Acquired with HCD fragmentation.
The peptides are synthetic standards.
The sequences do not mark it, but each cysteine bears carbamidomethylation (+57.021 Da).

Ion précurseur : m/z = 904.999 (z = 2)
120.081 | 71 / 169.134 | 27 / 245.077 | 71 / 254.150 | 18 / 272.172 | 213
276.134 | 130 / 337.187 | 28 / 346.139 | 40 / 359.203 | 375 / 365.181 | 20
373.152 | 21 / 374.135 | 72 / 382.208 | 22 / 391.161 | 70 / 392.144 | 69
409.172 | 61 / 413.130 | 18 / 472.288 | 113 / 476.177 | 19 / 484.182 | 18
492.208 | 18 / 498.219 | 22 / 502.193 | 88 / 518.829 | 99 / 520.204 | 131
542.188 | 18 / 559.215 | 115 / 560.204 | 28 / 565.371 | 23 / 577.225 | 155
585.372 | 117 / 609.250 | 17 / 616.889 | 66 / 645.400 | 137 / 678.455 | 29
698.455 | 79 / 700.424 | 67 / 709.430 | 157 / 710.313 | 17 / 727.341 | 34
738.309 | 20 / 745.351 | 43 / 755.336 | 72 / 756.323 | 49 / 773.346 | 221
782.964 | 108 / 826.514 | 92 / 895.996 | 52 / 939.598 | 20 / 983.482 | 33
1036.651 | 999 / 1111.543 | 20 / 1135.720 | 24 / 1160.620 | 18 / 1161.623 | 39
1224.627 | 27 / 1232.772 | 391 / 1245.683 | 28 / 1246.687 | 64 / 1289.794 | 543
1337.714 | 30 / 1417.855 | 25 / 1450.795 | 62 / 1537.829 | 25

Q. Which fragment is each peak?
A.
y2 +PR	272.172
y3 +S	359.203
y4 +L	472.288
y5 +L	585.372
y6 +L	698.455
y7 +Q	826.514
y8 +L	939.598
y9 +P	1036.651
y9²⁺	518.829
y10 +V	1135.720
y11 +P	1232.772
y11²⁺	616.889
y12 +G	1289.794
y12²⁺	645.400
y13 +Q	1417.855
y13²⁺	709.430
y14²⁺ +F	782.964
b2 +ED	245.077
b3 +F	392.144
b4 +Q	520.204
b5 +G	577.225
b7 +PV	773.346
b9 +PL	983.482
b10 +Q	1111.543
b11 +L	1224.627
b12 +L	1337.714
b13 +L	1450.795
b14 +S	1537.829
y13-H2O²⁺	700.424
b3-H2O	374.135
b4-H2O	502.193
b5-H2O	559.215
b5-NH3	560.204
b7-H2O	755.336
b7-NH3	756.323
a4	492.208
a7	745.351
parent-H2O²⁺	895.996
internal-GPV	254.150
internal-FQ	276.134
internal-QGPV	382.208
internal-DFQ	391.161
internal-PLQLL	565.371
internal-PLQLLL	678.455
immonium F	120.081

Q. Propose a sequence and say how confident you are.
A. {"EDFQGPVPLQLLLSPR": "99%"}